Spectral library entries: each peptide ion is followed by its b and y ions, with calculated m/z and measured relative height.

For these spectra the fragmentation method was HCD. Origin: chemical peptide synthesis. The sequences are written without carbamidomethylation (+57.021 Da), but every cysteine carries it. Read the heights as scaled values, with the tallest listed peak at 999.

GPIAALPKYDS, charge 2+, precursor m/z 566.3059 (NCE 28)
106.050 : 40 "y(1)"
155.081 : 629 "b(2)"
221.077 : 60 "y(2)"
268.166 : 410 "b(3)"
339.203 : 280 "b(4)"
384.140 : 20 "y(3)"
410.240 : 210 "b(5)"
512.235 : 50 "y(4)"
513.785 : 30 "b(10)++"
523.324 : 190 "b(6)"
537.795 : 40 "y(10)++"
609.288 : 999 "y(5)"
722.372 : 310 "y(6)"
793.409 : 380 "y(7)"
864.446 : 539 "y(8)"
911.535 : 30 "b(9)"
977.530 : 130 "y(9)"
1026.562 : 40 "b(10)"

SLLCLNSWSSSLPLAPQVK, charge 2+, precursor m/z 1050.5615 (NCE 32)
147.113 : 20 "y(1)"
201.123 : 150 "b(2)"
246.181 : 80 "y(2)"
314.207 : 110 "b(3)"
374.240 : 20 "y(3)"
471.293 : 999 "y(4)"
474.238 : 90 "b(4)"
542.330 : 210 "y(5)"
587.322 : 40 "b(5)"
655.414 : 20 "y(6)"
701.365 : 20 "b(6)"
752.466 : 579 "y(7)"
788.397 : 40 "b(7)"
865.551 : 60 "y(8)"
952.583 : 50 "y(9)"
1039.615 : 90 "y(10)"
1126.647 : 180 "y(11)"
1312.726 : 80 "y(12)"
1399.758 : 70 "y(13)"
1513.801 : 60 "y(14)"
1626.885 : 20 "y(15)"

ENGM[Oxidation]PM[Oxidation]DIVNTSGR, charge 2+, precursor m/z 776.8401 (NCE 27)
232.140 : 30 "y(2)"
244.093 : 50 "b(2)"
301.114 : 130 "b(3)"
319.172 : 50 "y(3)"
420.220 : 90 "y(4)"
448.150 : 160 "b(4)"
534.263 : 220 "y(5)"
553.269 : 739 "y(10)++"
626.787 : 80 "y(11)++"
633.331 : 310 "y(6)"
746.416 : 100 "y(7)"
861.442 : 150 "y(8)"
1008.478 : 40 "y(9)"
1105.531 : 999 "y(10)"

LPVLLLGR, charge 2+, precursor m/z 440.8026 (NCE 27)
175.119 : 10 "y(1)"
211.144 : 160 "b(2)"
232.140 : 40 "y(2)"
310.213 : 160 "b(3)"
345.224 : 110 "y(3)"
384.261 : 999 "y(7)++"
423.297 : 60 "b(4)"
458.309 : 270 "y(4)"
536.381 : 20 "b(5)"
571.393 : 569 "y(5)"
670.461 : 400 "y(6)"
767.514 : 180 "y(7)"

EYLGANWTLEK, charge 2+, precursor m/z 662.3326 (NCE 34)
147.113 : 110 "y(1)"
276.155 : 120 "y(2)"
293.113 : 360 "b(2)"
389.239 : 190 "y(3)"
490.287 : 230 "y(4)"
516.280 : 10 "y(9)++"
676.366 : 160 "y(5)"
790.409 : 240 "y(6)"
861.446 : 200 "y(7)"
918.468 : 999 "y(8)"
1031.552 : 380 "y(9)"
1194.615 : 10 "y(10)"

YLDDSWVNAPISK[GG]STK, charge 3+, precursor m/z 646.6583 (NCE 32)
147.113 : 80 "y(1)"
248.160 : 50 "y(2)"
277.155 : 210 "b(2)"
335.193 : 160 "y(3)"
392.182 : 70 "b(3)"
437.753 : 360 "y(7)++"
473.272 : 40 "y(8)++"
507.209 : 80 "b(4)"
530.293 : 20 "y(9)++"
577.330 : 150 "y(4)"
594.241 : 60 "b(5)"
664.362 : 569 "y(5)"
777.446 : 220 "y(6)"
780.320 : 90 "b(6)"
874.499 : 999 "y(7)"
879.388 : 40 "b(7)"
945.536 : 180 "y(8)"
993.431 : 20 "b(8)"
1059.579 : 250 "y(9)"
1158.648 : 70 "y(10)"

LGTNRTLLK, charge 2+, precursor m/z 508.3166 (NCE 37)
147.113 : 889 "y(1)"
171.113 : 160 "b(2)"
260.197 : 340 "y(2)"
272.160 : 10 "b(3)"
322.180 : 50 "b(6)++"
373.281 : 10 "y(3)"
378.722 : 20 "b(7)++"
423.264 : 90 "y(7)++"
451.775 : 280 "y(8)++"
474.329 : 50 "y(4)"
542.305 : 150 "b(5)"
630.430 : 30 "y(5)"
643.352 : 490 "b(6)"
744.473 : 110 "y(6)"
756.436 : 999 "b(7)"
845.520 : 210 "y(7)"
869.520 : 470 "b(8)"
902.542 : 789 "y(8)"

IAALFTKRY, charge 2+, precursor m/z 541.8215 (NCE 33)
182.081 : 50 "y(1)"
185.128 : 609 "b(2)"
256.166 : 559 "b(3)"
338.182 : 60 "y(2)"
357.700 : 170 "y(5)++"
369.250 : 40 "b(4)"
414.242 : 210 "y(6)++"
449.761 : 380 "y(7)++"
451.285 : 20 "b(8)++"
466.277 : 90 "y(3)"
485.279 : 480 "y(8)++"
567.325 : 400 "y(4)"
714.393 : 999 "y(5)"
827.477 : 420 "y(6)"
898.515 : 749 "y(7)"
969.552 : 410 "y(8)"

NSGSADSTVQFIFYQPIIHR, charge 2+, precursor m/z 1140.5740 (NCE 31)
175.119 : 430 "y(1)"
202.082 : 170 "b(2)"
259.104 : 80 "b(3)"
312.178 : 380 "y(2)"
346.136 : 100 "b(4)"
417.173 : 70 "b(5)"
425.262 : 230 "y(3)"
532.200 : 150 "b(6)"
538.346 : 50 "y(4)"
619.232 : 50 "b(7)"
635.399 : 999 "y(5)"
720.279 : 60 "b(8)"
763.457 : 360 "y(6)"
819.348 : 70 "b(9)"
926.521 : 400 "y(7)"
947.406 : 60 "b(10)"
1073.589 : 949 "y(8)"
1083.553 : 70 "y(19)++"
1094.475 : 110 "b(11)"
1186.673 : 509 "y(9)"
1207.559 : 80 "b(12)"
1333.742 : 549 "y(10)"
1461.800 : 669 "y(11)"
1560.869 : 220 "y(12)"
1661.916 : 140 "y(13)"
1748.948 : 130 "y(14)"
1863.975 : 50 "y(15)"

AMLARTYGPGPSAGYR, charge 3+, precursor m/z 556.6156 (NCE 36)
175.119 : 100 "y(1)"
203.085 : 130 "b(2)"
316.169 : 20 "b(3)"
325.666 : 120 "y(6)++"
338.182 : 10 "y(2)"
395.204 : 60 "y(3)"
402.704 : 50 "y(8)++"
431.214 : 20 "y(9)++"
466.241 : 120 "y(4)"
543.307 : 20 "b(5)"
553.273 : 230 "y(5)"
641.320 : 50 "y(12)++"
644.355 : 30 "b(6)"
650.326 : 340 "y(6)"
676.839 : 400 "y(13)++"
707.347 : 330 "y(7)"
733.381 : 999 "y(14)++"
798.901 : 90 "y(15)++"
804.400 : 100 "y(8)"
807.418 : 50 "b(7)"
861.421 : 130 "y(9)"
864.440 : 250 "b(8)"
1018.514 : 90 "b(10)"
1024.485 : 50 "y(10)"
1125.532 : 70 "y(11)"

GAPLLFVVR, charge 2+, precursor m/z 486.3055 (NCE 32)
129.066 : 50 "b(2)"
175.119 : 80 "y(1)"
226.119 : 90 "b(3)"
274.187 : 40 "y(2)"
339.203 : 40 "b(4)"
373.256 : 110 "y(3)"
422.276 : 609 "y(7)++"
452.287 : 20 "b(5)"
520.324 : 569 "y(4)"
633.408 : 999 "y(5)"
746.492 : 370 "y(6)"
843.545 : 210 "y(7)"

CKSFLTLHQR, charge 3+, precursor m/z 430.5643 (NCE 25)
175.119 : 200 "y(1)"
220.622 : 460 "y(3)++"
277.164 : 200 "y(4)++"
289.133 : 100 "b(2)"
303.178 : 310 "y(2)"
318.662 : 40 "b(5)++"
327.688 : 200 "y(5)++"
369.186 : 70 "b(6)++"
376.165 : 50 "b(3)"
384.230 : 110 "y(6)++"
440.236 : 999 "y(3)"
457.764 : 100 "y(7)++"
494.258 : 90 "b(8)++"
501.280 : 430 "y(8)++"
523.233 : 140 "b(4)"
553.320 : 490 "y(4)"
558.287 : 40 "b(9)++"
565.327 : 150 "y(9)++"
636.317 : 130 "b(5)"
654.368 : 410 "y(5)"
737.365 : 180 "b(6)"
767.452 : 100 "y(6)"
850.449 : 50 "b(7)"

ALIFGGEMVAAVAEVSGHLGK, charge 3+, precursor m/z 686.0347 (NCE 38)
147.113 : 100 "y(1)"
185.128 : 999 "b(2)"
204.134 : 150 "y(2)"
298.213 : 290 "b(3)"
317.218 : 160 "y(3)"
445.281 : 20 "b(4)"
454.277 : 250 "y(4)"
511.299 : 280 "y(5)"
598.331 : 470 "y(6)"
697.399 : 320 "y(7)"
819.407 : 40 "b(8)"
826.442 : 280 "y(8)"
897.479 : 809 "y(9)"
936.488 : 70 "y(19)++"
996.547 : 480 "y(10)"
1067.584 : 460 "y(11)"
1138.621 : 699 "y(12)"
1237.690 : 230 "y(13)"
1368.730 : 70 "y(14)"